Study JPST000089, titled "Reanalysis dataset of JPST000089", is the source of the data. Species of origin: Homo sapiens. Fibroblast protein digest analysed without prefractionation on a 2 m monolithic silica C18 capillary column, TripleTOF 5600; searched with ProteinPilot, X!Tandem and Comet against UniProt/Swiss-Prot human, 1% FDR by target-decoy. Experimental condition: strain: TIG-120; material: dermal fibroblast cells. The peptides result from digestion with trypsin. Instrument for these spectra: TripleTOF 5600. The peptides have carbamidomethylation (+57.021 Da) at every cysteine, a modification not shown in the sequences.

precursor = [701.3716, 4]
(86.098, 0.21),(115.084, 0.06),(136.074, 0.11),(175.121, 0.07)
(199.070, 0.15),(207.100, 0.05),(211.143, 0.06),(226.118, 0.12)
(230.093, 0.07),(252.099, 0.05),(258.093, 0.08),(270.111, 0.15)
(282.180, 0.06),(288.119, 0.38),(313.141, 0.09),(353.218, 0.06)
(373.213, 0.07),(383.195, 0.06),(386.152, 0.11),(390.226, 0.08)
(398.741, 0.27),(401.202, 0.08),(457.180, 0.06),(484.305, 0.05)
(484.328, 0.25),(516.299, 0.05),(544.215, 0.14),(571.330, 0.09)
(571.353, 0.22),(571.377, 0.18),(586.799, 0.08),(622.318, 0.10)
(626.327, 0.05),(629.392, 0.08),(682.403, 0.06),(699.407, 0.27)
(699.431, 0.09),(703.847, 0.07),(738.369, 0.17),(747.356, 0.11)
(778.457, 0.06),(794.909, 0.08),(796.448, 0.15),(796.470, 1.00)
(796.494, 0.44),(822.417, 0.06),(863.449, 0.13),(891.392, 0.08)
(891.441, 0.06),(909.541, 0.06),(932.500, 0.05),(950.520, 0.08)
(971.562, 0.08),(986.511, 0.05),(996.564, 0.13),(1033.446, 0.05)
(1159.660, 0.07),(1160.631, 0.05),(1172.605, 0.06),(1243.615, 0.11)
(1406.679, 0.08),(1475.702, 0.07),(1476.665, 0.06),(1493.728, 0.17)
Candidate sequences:
1) ESALPCQASPLHPALAYSLPQSPIVR: 90%
Modifications: only the fixed ones
Theoretical neutral mass: 2801.4534 Da
Mass error: +1.4 ppm
Share of listed intensity explained: 54%
Bond coverage: 10 of 25
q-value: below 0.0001
Fragment annotation:
* 175.121 = y1
* 484.328 = y4
* 571.353 = y5
* 699.407 = y6
* 796.470 = y7
* 398.741 = y7++
* 909.541 = y8
* 996.564 = y9
* 1159.660 = y10
* 288.119 = b3
* 401.202 = b4
* 822.417 = b16++
* 778.457 = y7-H2O
* 390.226 = y7-NH3++
* 571.330 = y10-H2O++
* 199.070 = b2-H2O
* 270.111 = b3-H2O
* 383.195 = b4-H2O
* 211.143 = int. LP
* 226.118 = int. PQ
* 258.093 = int. PC
* 282.180 = int. ALP
* 353.218 = int. PALA
* 386.152 = int. PCQ
* 86.098 = imm(L/I)
* 136.074 = imm(Y)